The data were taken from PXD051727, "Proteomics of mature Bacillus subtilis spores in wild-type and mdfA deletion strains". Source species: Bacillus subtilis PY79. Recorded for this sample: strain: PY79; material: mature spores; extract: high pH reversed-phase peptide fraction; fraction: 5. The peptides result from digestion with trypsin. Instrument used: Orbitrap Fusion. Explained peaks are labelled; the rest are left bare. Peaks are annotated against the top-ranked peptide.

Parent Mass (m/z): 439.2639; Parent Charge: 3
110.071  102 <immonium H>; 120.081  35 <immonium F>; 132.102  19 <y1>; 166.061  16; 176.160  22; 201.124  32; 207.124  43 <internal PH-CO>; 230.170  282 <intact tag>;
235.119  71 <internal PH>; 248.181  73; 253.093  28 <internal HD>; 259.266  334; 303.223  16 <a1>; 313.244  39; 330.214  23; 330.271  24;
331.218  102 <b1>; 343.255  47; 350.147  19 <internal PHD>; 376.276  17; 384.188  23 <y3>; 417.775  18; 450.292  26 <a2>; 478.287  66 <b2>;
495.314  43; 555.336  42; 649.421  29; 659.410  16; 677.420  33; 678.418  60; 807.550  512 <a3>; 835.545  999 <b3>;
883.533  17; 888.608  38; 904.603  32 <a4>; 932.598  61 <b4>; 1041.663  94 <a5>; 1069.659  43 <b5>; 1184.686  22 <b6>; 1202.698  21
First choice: (+229.16)-TFK(+229.16)PHDL
Certainty: 99%
PTMs: a TMT 6/10/11-plex tag on the N-terminus and a TMT 6/10/11-plex tag on K3
Calculated mass: 1314.7702 Da
Intensity explained: 73%
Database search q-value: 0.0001
From protein: Uncharacterized protein YtzL (ytzL, C0H3Q2)
Species: Bacillus subtilis
Measured neutral mass: 1314.770 Da